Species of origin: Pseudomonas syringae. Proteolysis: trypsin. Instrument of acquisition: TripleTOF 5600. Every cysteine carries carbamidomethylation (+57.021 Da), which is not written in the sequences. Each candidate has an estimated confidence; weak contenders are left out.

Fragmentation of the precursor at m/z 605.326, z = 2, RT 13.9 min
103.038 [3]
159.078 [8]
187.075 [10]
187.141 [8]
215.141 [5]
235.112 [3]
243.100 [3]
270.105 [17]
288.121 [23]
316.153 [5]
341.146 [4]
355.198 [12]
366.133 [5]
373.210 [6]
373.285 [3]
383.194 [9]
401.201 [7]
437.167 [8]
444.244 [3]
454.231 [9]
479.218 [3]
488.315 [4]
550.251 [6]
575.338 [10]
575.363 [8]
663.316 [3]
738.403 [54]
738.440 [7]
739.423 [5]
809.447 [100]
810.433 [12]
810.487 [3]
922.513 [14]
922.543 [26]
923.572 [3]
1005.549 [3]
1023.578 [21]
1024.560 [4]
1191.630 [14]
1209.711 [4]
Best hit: GETIAYSDLLK
How sure: 99%
Formula: C54H88N12O19
Theoretical neutral mass: 1208.6289 Da
Explained intensity: 71%
Bonds covered: 7 of 10
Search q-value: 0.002
Ions assigned: 159.078 a2+, 187.075 b2+, 215.141 internal-TI, 270.105 b3-H2O+, 288.121 b3+, 316.153 internal-SDL, 366.133 internal-YSD, 373.210 a4+, 373.285 y3+, 383.194 b4-H2O+, 401.201 b4+, 437.167 internal-AYSD, 454.231 b5-H2O+, 479.218 internal-YSDL, 488.315 y4+, 575.338 y5+, 738.403 y6+, 809.447 y7+, 922.513 y8+, 1005.549 y9-H2O+, 1023.578 y9+